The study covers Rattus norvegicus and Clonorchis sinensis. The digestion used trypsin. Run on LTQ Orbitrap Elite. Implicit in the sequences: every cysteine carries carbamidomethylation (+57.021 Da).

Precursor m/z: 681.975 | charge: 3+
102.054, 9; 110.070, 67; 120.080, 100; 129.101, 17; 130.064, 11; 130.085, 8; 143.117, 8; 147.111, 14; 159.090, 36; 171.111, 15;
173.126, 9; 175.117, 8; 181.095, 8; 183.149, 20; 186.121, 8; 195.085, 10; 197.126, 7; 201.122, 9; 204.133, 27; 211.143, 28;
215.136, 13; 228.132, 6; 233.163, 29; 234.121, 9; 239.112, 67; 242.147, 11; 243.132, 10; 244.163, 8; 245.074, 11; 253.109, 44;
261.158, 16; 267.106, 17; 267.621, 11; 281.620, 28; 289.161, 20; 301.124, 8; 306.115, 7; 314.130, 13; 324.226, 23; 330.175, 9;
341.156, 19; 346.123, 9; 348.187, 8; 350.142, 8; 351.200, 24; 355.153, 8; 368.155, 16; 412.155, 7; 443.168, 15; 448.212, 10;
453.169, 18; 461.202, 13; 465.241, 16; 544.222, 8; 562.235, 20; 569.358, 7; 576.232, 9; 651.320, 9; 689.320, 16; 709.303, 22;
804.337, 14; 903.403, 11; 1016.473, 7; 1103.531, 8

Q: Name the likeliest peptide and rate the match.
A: HETHGFPTDEIEWNFGK
Chance of being right: 0.99

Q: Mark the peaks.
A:
Imm-E: 102.054
Imm-H: 110.070
Imm-F: 120.080
y1-H2O: 129.101
y1-NH3: 130.085
y1: 147.111
Imm-W: 159.090
y2-H2O: 186.121
int. HG: 195.085
y2: 204.133
int. EI-CO: 215.136
a2: 239.112
int. EI: 243.132
int. DE: 245.074
b4^2: 253.109
b2: 267.106
b5^2: 281.620
int. PTD: 314.130
int. TDE: 346.123
b3-H2O: 350.142
y3: 351.200
b6^2: 355.153
b3: 368.155
y4-NH3: 448.212
int. FPTD: 461.202
y4: 465.241
b5-H2O: 544.222
b5: 562.235
b10^2: 576.232
y5: 651.320
b6: 709.303

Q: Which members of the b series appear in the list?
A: b2, b3, b4, b5, b6 and b10.

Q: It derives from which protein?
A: Glutathione peroxidase (PHGPx3, A0SWW1, Clonorchis sinensis), residues 120 to 136 (other genes whose proteins hold it: 1).